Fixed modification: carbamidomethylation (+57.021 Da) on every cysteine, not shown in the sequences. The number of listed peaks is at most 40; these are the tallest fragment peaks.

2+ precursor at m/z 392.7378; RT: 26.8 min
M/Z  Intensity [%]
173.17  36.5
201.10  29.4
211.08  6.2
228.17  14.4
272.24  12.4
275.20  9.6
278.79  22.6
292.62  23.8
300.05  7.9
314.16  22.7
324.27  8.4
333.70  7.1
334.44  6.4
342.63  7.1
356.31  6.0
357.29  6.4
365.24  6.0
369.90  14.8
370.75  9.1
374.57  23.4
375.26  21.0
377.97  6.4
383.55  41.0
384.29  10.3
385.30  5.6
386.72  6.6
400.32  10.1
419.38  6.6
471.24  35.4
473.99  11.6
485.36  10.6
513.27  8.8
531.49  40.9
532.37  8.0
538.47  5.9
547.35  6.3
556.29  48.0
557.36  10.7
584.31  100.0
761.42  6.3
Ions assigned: 272.24 (y(2)); 400.32 (y(3)); 471.24 (y(4)); 584.31 (y(5)); 292.62 (y(5)(2+)); 201.10 (b(2)); 314.16 (b(3)); 513.27 (b(5)); 173.17 (a(2)); 357.29 (a(4)); 383.55 (p-H2O(2+))
Call: SLLAQPR
Reliability: strong
PTMs: none | Formula: C34H61N11O10 | Theoretical neutral mass: 783.4603 Da | Taxon: Staphylococcus aureus

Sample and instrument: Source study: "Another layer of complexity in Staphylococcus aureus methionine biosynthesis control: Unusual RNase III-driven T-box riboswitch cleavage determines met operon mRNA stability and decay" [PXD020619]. In terms of species, the sample is from Staphylococcus aureus subsp. aureus str. Newman. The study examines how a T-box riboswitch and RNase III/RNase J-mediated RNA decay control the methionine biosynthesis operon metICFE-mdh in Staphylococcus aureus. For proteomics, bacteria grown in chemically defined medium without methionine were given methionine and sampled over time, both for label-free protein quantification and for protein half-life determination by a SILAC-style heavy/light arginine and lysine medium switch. Sample details: strain: Newman; material: cells; medium: chemically defined medium without methionine; treatment: methionine addition after methionine deprivation; dose: 10 mM methionine; time: 240 min after methionine addition; method: Orbitrap Elite, label-free. enzyme=trypsin. Fragmentation method: CID. MS2 resolution: low (0.5 m/z tolerance).